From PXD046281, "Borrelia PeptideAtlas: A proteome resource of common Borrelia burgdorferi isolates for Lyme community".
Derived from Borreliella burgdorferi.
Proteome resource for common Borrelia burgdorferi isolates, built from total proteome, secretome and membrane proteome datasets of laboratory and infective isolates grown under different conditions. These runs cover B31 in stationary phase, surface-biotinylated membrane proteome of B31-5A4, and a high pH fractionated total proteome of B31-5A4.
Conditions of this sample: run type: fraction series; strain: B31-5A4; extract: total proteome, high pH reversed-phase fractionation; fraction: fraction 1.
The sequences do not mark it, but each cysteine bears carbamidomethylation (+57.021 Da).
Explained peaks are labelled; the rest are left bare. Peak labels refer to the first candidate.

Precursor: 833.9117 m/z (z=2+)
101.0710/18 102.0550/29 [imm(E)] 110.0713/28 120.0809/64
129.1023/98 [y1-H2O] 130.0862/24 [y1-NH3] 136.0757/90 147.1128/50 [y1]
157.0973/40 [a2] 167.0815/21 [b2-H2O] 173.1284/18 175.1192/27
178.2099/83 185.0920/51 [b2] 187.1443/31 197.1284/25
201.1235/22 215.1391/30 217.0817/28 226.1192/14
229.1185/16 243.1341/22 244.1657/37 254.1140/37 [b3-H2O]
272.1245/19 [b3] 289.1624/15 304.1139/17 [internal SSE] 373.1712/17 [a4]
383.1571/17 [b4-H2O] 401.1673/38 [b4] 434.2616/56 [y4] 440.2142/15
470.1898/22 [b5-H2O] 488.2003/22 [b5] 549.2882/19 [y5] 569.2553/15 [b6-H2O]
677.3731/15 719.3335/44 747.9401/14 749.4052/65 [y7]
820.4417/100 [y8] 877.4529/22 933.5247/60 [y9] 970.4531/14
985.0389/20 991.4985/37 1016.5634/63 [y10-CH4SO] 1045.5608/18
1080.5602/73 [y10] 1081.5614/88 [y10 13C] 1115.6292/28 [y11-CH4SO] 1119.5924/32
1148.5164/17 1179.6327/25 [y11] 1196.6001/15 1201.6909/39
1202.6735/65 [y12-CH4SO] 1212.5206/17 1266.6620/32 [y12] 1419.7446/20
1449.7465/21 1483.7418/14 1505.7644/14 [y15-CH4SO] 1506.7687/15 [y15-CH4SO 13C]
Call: PSSESVM[+15.9949]LASLDSSIK
How sure: very strong
Modified residues: oxidation on M7
Mass error: -2.6 ppm
Intensity explained: 56%
Precursor neutral mass: 1665.809 Da
Residues the ladder does not order: P1-S2, S10-L11, S13-I15